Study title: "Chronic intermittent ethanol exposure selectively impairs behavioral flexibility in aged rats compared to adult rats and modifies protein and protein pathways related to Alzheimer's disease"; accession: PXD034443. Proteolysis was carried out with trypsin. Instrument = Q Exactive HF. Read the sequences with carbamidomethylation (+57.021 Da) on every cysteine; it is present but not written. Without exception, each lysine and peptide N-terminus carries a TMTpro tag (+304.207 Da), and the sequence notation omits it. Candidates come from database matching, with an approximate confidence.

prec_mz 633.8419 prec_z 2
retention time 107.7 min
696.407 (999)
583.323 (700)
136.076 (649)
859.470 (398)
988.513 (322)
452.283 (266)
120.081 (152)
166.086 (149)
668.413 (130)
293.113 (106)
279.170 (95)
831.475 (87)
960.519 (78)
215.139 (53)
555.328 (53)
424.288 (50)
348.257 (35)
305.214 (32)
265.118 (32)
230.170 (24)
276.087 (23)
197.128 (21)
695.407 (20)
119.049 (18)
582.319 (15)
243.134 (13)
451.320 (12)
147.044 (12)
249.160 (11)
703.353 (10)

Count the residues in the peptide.
Length: 7 residues.

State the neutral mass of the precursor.
1265.669 Da = 2 × (m/z − 1.00728).

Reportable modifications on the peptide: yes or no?
Negative.

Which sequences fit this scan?
  FMIYELF	confident, 99%

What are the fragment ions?
imm. F 120.08
imm. Y 136.08
y1 166.09
int(EL-CO) 215.14
int(EL) 243.13
int(YE-CO) 265.12
y2 279.17
int(YE) 293.11
cleaved tag 305.21
a1 424.29
b1 452.28
a2 555.33
b2 583.32
a3 668.41
b3 696.41
a4 831.48
b4 859.47
a5 960.52
b5 988.51

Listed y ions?
y1 and y2.

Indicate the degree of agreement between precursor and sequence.
From the calculated m/z, 633.8418, an error of +0.1 ppm follows.